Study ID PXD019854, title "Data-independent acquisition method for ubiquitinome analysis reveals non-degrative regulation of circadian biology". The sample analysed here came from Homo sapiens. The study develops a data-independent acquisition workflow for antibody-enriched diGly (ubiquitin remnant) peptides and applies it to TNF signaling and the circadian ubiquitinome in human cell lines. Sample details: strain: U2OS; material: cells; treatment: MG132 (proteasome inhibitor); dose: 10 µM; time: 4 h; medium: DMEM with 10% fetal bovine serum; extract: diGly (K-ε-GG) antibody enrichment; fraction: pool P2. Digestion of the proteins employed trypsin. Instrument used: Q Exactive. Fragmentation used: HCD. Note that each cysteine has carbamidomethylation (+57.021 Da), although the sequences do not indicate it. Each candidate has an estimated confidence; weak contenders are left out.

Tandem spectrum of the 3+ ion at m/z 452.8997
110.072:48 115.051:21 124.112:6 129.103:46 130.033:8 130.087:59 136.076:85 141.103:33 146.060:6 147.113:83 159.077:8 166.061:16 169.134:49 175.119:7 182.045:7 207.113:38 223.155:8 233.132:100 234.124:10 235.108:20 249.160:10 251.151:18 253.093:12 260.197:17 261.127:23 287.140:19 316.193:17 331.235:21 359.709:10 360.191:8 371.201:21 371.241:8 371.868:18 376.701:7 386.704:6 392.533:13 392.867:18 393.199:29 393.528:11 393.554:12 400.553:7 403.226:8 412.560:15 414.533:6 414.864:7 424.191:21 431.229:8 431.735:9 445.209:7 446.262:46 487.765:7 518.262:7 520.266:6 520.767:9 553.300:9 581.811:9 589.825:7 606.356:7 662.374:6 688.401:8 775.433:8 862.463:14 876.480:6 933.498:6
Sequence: M[+15.9949]IYASSK[+114.0429]DAIK
Confidence: confident
Modifications: oxidation on M1 and a diglycine remnant of ubiquitin on K7; Explained intensity: 53%; Cleavages seen: 9 of 10; Precursor neutral mass: 1355.677 Da; Order not shown by the fragments: M1-I2
Fragment matches:
110.072 48 none
115.051 21 none
124.112 6 none
129.103 46 y1-H2O
130.033 8 none
130.087 59 y1-NH3
136.076 85 imm. Y
141.103 33 none
146.060 6 none
147.113 83 y1
159.077 8 int. AS
166.061 16 none
169.134 49 none
175.119 7 none
182.045 7 none
207.113 38 int. YA-CO
223.155 8 none
233.132 100 a2
234.124 10 none
235.108 20 int. YA
249.160 10 none
251.151 18 none
253.093 12 none
260.197 17 y2
261.127 23 b2
287.140 19 none
316.193 17 none
331.235 21 y3
359.709 10 none
360.191 8 b3-CH4SO
371.201 21 none
371.241 8 none
371.868 18 none
376.701 7 none
386.704 6 none
392.533 13 none
392.867 18 none
393.199 29 none
393.528 11 none
393.554 12 none
400.553 7 none
403.226 8 none
412.560 15 none
414.533 6 none
414.864 7 none
424.191 21 b3
431.229 8 b4-CH4SO
431.735 9 y7^2
445.209 7 none
446.262 46 y4
487.765 7 none
518.262 7 b5-CH4SO
520.266 6 none
520.767 9 none
553.300 9 none
581.811 9 none
589.825 7 none
606.356 7 none
662.374 6 none
688.401 8 y5
775.433 8 y6
862.463 14 y7
876.480 6 none
933.498 6 y8